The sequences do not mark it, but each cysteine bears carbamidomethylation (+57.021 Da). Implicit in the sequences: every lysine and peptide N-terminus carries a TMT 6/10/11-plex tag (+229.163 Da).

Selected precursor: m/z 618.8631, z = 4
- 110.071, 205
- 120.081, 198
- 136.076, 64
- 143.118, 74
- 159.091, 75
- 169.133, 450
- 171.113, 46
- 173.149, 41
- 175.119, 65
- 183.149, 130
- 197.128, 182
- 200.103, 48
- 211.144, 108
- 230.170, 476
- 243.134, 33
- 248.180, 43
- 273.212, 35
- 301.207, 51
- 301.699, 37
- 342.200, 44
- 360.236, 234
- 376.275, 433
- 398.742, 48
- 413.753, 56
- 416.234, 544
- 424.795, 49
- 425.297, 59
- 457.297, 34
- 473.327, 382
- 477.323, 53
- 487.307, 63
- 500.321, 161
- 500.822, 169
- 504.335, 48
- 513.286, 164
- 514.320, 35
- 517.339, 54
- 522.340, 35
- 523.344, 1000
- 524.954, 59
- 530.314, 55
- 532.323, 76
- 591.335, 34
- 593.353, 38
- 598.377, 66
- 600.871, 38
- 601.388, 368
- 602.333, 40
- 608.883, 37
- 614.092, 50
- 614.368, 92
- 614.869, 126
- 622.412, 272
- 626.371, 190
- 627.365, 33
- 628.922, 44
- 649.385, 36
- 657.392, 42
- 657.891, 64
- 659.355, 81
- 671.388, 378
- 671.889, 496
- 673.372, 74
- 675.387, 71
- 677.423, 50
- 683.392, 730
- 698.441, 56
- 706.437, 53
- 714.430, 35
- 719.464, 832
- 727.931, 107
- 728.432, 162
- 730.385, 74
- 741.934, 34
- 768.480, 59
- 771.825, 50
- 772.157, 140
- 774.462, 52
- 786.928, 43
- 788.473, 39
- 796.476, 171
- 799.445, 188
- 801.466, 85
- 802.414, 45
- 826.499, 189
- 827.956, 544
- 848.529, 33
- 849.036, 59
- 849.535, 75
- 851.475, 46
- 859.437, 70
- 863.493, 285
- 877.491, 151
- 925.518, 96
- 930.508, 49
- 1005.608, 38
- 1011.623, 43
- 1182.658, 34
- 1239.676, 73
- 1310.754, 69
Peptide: ADPLGLEAEKDGVPVFK (prob. 99%)
PTMs: only the fixed ones | Elemental formula: C105[13C]12H189N22[15N]3O32 | Monoisotopic mass: 2471.4244 Da | Precursor error: -0.5 ppm | Bond coverage: 14 of 16 | Protein match: Cytosolic 10-formyltetrahydrofolate dehydrogenase (Aldh1l1, Q8R0Y6) | Location: 39-55 | Protein's organism: Mus musculus | Order taken from the database: A8-K10
Peak assignments:
120.081: imm(F)
143.118: LG-28 internal
169.133: VP-28 internal
171.113: LG internal
183.149: PL-28 internal
197.128: VP internal
211.144: PL internal
230.170: intact tag
243.134: LE internal
273.212: a1
301.207: b1
360.236: y4(2+)
376.275: y1
416.234: b2
487.307: EK internal
513.286: b3
523.344: y2
530.314: KDG internal
598.377: a4
602.333: EKD internal
622.412: y3
626.371: b4
659.355: EKDG internal
673.372: AEKD internal
683.392: b5
719.464: y4
741.934: b10(2+)
768.480: a6
774.462: y10(2+)
796.476: b6
799.445: b11(2+)
827.956: b12(2+)
877.491: b13(2+)
925.518: b7

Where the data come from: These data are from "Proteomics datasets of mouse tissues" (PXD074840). Taxon: Mus musculus. Experimental condition: strain: C57BL/6N; sex: male and female mixed in TMT set. Protease for the digest: trypsin. These are HCD spectra acquired on Orbitrap Exploris 240.